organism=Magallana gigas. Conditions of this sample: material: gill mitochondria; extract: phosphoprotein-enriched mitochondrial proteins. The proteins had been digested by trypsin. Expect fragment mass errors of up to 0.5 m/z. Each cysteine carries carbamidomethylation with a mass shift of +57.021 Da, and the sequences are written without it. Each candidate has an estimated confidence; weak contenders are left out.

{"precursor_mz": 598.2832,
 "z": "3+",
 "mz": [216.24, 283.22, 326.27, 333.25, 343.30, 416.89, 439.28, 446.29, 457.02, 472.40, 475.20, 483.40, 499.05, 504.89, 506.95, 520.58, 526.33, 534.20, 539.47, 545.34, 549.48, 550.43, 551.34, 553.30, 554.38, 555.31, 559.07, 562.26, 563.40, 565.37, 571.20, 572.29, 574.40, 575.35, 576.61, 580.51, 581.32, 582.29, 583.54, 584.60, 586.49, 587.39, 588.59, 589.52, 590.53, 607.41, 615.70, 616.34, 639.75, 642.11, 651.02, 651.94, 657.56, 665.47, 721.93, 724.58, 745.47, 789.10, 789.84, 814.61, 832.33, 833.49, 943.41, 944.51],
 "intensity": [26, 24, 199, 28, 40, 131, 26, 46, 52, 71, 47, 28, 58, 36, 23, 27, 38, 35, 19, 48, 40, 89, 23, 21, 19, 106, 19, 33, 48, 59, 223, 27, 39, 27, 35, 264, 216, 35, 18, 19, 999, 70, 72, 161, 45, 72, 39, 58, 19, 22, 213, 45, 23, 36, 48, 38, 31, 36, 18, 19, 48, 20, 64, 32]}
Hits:
  ESEM(ox)SNRPTEAVIGEK (near certain)
Modifications: oxidation on M4
Theoretical neutral mass: 1791.8309 Da
Intensity explained: 27%
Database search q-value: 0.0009
Neutral mass: 1791.828 Da
Peak identities: 333.25: y3+, 446.29: y4+, 545.34: y5+, 616.34: y6+, 745.47: y7+, 472.40: y9++, 550.43: y10++, 607.41: y11++, 651.02: y12++, 555.31: y15+++, 589.52: b10++, 475.20: b4-H2O+, 580.51: b10-H2O++